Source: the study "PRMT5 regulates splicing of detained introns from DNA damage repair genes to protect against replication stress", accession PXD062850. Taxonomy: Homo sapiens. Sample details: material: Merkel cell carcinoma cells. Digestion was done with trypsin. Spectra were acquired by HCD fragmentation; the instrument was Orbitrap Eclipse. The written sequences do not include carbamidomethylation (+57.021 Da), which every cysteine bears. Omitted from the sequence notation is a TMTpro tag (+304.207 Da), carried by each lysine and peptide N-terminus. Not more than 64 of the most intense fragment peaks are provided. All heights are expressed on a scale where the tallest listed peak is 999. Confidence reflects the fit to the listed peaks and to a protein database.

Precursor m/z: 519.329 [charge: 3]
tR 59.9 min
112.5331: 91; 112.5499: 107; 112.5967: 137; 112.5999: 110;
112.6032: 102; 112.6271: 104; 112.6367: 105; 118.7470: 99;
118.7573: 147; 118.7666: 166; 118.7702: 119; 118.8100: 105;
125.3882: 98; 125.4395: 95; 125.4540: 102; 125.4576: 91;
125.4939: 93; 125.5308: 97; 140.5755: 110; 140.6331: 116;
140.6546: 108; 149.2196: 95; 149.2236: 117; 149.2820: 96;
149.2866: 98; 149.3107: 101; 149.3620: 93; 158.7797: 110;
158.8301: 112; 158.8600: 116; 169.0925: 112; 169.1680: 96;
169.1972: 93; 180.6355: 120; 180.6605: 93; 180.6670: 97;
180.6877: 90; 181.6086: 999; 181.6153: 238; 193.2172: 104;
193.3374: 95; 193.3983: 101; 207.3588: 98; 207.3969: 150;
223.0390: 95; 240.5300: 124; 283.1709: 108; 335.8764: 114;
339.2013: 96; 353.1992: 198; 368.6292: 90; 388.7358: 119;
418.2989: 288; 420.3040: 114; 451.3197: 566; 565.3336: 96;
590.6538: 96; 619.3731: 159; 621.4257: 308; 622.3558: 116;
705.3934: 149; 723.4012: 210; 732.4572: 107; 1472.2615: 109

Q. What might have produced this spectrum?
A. IM(+15.99)GTVLGIK
Est. probability: 0.99

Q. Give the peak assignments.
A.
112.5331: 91 none; 112.5499: 107 none; 112.5967: 137 none; 112.5999: 110 none;
112.6032: 102 none; 112.6271: 104 none; 112.6367: 105 none; 118.7470: 99 none;
118.7573: 147 none; 118.7666: 166 none; 118.7702: 119 none; 118.8100: 105 none;
125.3882: 98 none; 125.4395: 95 none; 125.4540: 102 none; 125.4576: 91 none;
125.4939: 93 none; 125.5308: 97 none; 140.5755: 110 none; 140.6331: 116 none;
140.6546: 108 none; 149.2196: 95 none; 149.2236: 117 none; 149.2820: 96 none;
149.2866: 98 none; 149.3107: 101 none; 149.3620: 93 none; 158.7797: 110 none;
158.8301: 112 none; 158.8600: 116 none; 169.0925: 112 none; 169.1680: 96 none;
169.1972: 93 none; 180.6355: 120 none; 180.6605: 93 none; 180.6670: 97 none;
180.6877: 90 none; 181.6086: 999 none; 181.6153: 238 none; 193.2172: 104 none;
193.3374: 95 none; 193.3983: 101 none; 207.3588: 98 none; 207.3969: 150 none;
223.0390: 95 none; 240.5300: 124 none; 283.1709: 108 none; 335.8764: 114 none;
339.2013: 96 none; 353.1992: 198 none; 368.6292: 90 none; 388.7358: 119 none;
418.2989: 288 b1; 420.3040: 114 none; 451.3197: 566 y1; 565.3336: 96 b2;
590.6538: 96 none; 619.3731: 159 none; 621.4257: 308 y3; 622.3558: 116 b3;
705.3934: 149 b4-H2O; 723.4012: 210 b4; 732.4572: 107 none; 1472.2615: 109 none

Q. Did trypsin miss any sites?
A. The peptide contains none.

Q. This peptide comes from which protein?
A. Mitogen-activated protein kinase kinase kinase 4 (MAP3K4, Q9Y6R4), residues 409 to 417.

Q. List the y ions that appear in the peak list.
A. y1 and y3.